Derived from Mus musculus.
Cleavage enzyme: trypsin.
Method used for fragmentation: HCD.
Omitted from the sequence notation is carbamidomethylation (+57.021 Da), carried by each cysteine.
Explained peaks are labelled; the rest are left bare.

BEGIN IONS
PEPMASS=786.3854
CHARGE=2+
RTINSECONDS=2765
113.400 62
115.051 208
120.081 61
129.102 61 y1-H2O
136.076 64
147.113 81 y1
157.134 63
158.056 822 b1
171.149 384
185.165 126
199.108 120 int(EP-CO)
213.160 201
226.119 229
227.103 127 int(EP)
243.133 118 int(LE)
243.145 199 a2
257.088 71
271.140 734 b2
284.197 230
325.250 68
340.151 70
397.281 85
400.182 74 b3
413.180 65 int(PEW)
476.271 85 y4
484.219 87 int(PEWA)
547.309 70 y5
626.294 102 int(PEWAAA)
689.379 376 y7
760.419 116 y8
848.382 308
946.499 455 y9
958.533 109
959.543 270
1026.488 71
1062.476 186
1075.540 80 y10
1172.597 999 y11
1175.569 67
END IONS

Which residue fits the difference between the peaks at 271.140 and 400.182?
The spacing of 129.042 matches glutamate (E), whose residue mass is 129.043.

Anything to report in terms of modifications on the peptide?
Yes, it is modified: carbamylation on the N-terminus.

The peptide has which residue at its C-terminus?
K = lysine.

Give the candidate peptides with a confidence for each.
* (+43.01)-NLEPEWAAAATEVK [fairly confident, 85%]

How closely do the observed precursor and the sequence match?
The theoretical value, m/z 786.3886, yields a relative error of -4.1 ppm.

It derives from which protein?
Protein disulfide-isomerase A6 (Pdia6, Q922R8), residues 195 to 208.

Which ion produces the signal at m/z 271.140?
Assignment for m/z 271.140: b2, i.e. the first 2 residues (NL), charge 1+.